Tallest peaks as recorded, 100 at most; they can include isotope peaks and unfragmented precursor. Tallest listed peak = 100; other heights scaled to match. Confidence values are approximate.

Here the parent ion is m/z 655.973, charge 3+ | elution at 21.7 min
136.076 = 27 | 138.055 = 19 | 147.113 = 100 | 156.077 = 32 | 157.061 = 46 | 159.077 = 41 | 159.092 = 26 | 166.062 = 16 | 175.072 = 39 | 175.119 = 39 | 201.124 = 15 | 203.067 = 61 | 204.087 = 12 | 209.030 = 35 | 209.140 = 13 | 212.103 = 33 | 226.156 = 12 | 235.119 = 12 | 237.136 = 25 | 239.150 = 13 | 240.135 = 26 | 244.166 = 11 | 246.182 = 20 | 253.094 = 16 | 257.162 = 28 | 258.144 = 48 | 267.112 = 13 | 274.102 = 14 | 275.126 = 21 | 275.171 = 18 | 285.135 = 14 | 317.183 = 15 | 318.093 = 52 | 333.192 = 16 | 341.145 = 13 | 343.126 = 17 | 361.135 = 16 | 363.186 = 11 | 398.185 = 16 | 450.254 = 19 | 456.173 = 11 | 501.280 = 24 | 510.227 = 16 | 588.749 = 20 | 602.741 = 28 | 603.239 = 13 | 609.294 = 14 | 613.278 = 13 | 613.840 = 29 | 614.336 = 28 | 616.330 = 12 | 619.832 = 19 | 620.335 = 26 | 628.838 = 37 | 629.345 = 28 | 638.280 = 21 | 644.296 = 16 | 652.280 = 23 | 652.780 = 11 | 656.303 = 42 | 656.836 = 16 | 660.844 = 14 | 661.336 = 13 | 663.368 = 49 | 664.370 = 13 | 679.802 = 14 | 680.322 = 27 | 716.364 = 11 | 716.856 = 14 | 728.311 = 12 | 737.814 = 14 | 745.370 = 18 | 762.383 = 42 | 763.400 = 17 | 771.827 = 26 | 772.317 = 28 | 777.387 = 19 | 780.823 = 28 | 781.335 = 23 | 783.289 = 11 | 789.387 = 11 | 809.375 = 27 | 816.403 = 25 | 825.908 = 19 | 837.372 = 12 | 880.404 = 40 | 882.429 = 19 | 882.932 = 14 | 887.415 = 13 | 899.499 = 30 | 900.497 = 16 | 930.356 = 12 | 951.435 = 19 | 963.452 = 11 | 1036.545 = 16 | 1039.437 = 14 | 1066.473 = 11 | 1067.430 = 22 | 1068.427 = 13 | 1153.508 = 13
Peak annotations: 147.113 -> y1, 175.072 -> a2, 203.067 -> b2, 257.162 -> y2-H2O, 258.144 -> y2-NH3, 275.171 -> y2, 318.093 -> b3, 450.254 -> y8²⁺, 602.741 -> b10²⁺, 603.239 -> b10²⁺ 13C, 652.280 -> b11²⁺, 652.780 -> b11²⁺ 13C, 660.844 -> y11²⁺, 663.368 -> y6, 664.370 -> y6 13C, 716.364 -> y12-NH3²⁺, 737.814 -> b13-NH3²⁺, 780.823 -> b14-H2O²⁺, 783.289 -> b7, 789.387 -> y13²⁺, 816.403 -> y14-NH3²⁺, 837.372 -> b15-H2O²⁺, 882.429 -> y15²⁺, 882.932 -> y15²⁺ 13C, 899.499 -> y8, 900.497 -> y8 13C, 930.356 -> b8, 1036.545 -> y9, 1067.430 -> b9, 1068.427 -> b9 13C
Likeliest peptide: SDDAEQHFHHVSTSIQK (confidence 99%)
Modifications: none
Cleavages seen: 11 of 16
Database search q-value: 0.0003
Neutral mass: 1964.897 Da
Order taken from the database: S1-D2, E5-Q6, S12-I15

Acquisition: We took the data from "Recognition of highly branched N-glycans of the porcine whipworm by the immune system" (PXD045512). Sample from Trichuris suis. SDS-PAGE band excised, reduced, alkylated, in-gel trypsin digestion; nano-LC on Acclaim PepMap C18 (25 cm) with acetonitrile/formic acid gradient; Q Exactive HF Orbitrap, positive mode, top-10 HCD data-dependent acquisition. Protein digestion was performed with trypsin.